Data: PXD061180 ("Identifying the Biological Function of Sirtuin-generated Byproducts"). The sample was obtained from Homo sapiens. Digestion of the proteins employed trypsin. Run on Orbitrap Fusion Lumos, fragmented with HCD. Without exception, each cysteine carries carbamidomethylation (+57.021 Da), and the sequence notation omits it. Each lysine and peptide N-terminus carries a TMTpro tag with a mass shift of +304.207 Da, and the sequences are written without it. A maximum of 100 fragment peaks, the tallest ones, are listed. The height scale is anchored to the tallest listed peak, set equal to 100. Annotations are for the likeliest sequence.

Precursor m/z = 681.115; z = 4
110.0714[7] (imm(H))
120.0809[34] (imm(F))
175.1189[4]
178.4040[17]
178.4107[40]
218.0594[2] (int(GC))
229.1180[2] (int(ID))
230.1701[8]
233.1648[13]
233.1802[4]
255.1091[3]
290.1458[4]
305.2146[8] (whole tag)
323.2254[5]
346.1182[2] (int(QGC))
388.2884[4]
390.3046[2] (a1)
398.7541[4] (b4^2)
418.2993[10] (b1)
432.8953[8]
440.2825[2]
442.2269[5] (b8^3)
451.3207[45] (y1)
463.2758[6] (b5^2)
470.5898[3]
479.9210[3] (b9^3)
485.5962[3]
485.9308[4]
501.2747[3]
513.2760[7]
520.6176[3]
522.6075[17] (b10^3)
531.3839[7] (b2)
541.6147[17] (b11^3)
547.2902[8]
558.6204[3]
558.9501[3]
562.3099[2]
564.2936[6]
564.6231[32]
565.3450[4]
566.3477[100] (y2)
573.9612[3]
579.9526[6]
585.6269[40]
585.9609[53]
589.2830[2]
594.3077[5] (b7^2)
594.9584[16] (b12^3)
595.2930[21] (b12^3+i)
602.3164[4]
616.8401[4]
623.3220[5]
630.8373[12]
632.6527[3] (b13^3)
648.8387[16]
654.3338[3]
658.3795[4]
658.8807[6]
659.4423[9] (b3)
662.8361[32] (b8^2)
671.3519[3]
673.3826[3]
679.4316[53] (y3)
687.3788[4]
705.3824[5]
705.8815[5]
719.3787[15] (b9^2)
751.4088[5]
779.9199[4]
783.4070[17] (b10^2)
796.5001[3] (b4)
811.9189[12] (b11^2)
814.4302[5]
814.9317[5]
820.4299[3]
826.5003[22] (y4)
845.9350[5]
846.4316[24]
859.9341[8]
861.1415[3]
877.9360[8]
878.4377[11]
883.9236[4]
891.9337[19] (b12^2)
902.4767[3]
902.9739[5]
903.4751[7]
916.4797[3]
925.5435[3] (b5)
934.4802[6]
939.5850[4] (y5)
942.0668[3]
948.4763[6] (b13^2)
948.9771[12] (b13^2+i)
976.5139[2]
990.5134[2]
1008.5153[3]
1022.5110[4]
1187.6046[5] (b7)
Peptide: IIQHEM(ox)DHLQGCLFIDK 99%
PTMs: oxidation on M6 | Backbone bonds with an ion: 15 of 16 | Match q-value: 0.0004 | Measured neutral mass: 2720.431 Da